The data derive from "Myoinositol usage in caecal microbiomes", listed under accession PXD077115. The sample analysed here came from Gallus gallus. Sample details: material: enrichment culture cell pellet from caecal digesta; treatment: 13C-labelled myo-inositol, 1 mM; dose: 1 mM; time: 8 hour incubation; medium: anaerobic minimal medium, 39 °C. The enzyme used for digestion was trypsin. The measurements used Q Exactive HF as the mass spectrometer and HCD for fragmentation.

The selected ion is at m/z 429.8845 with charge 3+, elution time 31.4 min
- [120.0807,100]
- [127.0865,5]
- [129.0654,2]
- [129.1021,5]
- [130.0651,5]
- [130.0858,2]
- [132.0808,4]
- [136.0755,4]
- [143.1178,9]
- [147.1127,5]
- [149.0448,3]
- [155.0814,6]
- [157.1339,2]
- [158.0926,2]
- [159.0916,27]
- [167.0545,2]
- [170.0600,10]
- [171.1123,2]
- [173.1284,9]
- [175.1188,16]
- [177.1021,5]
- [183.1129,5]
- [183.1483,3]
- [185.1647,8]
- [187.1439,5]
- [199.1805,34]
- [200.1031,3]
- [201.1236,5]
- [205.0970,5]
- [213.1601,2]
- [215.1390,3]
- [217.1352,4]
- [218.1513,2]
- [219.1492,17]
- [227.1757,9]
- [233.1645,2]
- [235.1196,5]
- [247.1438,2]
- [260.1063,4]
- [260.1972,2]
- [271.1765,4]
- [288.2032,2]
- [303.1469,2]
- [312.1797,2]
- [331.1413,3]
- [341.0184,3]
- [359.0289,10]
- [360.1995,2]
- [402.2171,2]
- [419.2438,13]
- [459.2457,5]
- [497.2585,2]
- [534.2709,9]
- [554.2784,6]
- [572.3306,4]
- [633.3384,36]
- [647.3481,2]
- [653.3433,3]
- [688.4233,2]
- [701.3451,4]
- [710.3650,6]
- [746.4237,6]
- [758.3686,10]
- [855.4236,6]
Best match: FVWPGFGHNAR
Certainty: 99%
Modified residues: none
Explained intensity: 44%
Cleavages seen: 8 of 10
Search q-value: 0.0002
Taxon: Gallus gallus
Measured neutral mass: 1286.632 Da
Order not fixed by the main ion series: F1-V2, N9-A10
Labelled peaks: [(120.0807, "Imm-F"), (159.0916, "Imm-W"), (219.1492, "a(2)"), (175.1188, "y(1)"), (758.3686, "y(7)"), (855.4236, "y(8)"), (554.2784, "y(5)"), (155.0814, "int(PG)"), (127.0865, "int(PG-28)"), (205.0970, "int(GF)"), (177.1021, "int(GF-28)"), (701.3451, "y(6)"), (158.0926, "y(1)-17"), (247.1438, "b(2)"), (360.1995, "y(3)"), (497.2585, "y(4)")]